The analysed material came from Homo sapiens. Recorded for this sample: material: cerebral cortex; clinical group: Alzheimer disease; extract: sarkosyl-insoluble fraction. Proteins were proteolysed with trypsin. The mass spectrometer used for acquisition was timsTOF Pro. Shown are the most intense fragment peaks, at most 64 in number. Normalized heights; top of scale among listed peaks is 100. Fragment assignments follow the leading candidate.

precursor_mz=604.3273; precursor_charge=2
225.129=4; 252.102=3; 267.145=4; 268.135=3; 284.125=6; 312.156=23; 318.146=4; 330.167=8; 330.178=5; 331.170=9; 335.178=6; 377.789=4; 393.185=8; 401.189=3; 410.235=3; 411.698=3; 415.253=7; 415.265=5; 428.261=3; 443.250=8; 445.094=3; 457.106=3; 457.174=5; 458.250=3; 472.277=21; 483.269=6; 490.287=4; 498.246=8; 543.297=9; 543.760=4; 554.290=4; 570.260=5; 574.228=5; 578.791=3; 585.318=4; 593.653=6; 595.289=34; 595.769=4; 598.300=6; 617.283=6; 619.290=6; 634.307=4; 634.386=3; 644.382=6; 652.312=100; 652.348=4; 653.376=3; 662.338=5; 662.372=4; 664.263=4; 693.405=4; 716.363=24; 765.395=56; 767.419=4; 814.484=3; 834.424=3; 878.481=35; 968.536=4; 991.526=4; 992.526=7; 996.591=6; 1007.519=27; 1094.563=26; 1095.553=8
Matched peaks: y3 +GMK at 335.178, y4 +Y at 498.246, y5 +P at 595.289, y6 +G at 652.312, y7 +L at 765.395, y8 +L at 878.481, y9 +E at 1007.519, y10 +S at 1094.563, b3 +LSE at 330.167, b4 +L at 443.250, y3-NH3 at 318.146, b3-H2O at 312.156, a4 at 415.253
Shortlist:
* LSELLGPYGMK (99%)
Mods: none
Chemical formula: C55H90N12O16S
Theoretical neutral mass: 1206.6318 Da
Precursor error: +6.8 ppm
Order not shown by the fragments: G9-K11